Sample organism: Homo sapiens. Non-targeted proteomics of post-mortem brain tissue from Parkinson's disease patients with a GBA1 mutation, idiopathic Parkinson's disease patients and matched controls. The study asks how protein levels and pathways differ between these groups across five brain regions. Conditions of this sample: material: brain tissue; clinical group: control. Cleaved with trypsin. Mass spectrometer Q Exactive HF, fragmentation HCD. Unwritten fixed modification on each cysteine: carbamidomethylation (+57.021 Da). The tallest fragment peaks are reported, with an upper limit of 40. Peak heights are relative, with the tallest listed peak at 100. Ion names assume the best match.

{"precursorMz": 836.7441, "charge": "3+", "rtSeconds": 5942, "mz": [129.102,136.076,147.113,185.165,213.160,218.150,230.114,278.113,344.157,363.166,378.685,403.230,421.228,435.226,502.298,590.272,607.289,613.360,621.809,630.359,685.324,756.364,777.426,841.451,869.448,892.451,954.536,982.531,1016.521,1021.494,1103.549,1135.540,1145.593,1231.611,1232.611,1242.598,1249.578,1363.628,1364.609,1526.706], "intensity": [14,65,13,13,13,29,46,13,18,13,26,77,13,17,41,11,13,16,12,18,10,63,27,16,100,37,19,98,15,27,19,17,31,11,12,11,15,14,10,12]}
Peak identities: 147.11 (y1+) | 218.15 (y2+) | 403.23 (y4+) | 502.30 (y5+) | 630.36 (y6+) | 777.43 (y7+) | 892.45 (y8+) | 1021.49 (y9+) | 1135.54 (y10+) | 1249.58 (y11+) | 1363.63 (y12+) | 685.32 (b6+) | 756.36 (b7+) | 378.69 (b7++) | 869.45 (b8+) | 435.23 (b8++) | 982.53 (b9+) | 1145.59 (b10+) | 129.10 (y1-H2O+) | 1242.60 (b11-NH3+) | 621.81 (b11-NH3++) | 841.45 (a8+) | 954.54 (a9+) | 278.11 (int. YN) | 136.08 (immonium Y)
Peptide call: TSRPENAIIYNNNEDFQVGQAK
Estimated probability: 99%
Alternatives: none
Mass error: +2.5 ppm | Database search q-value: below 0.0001 | Measured neutral mass: 2507.210 Da | Residues whose order the peaks leave open: T1-N6, G19-Q20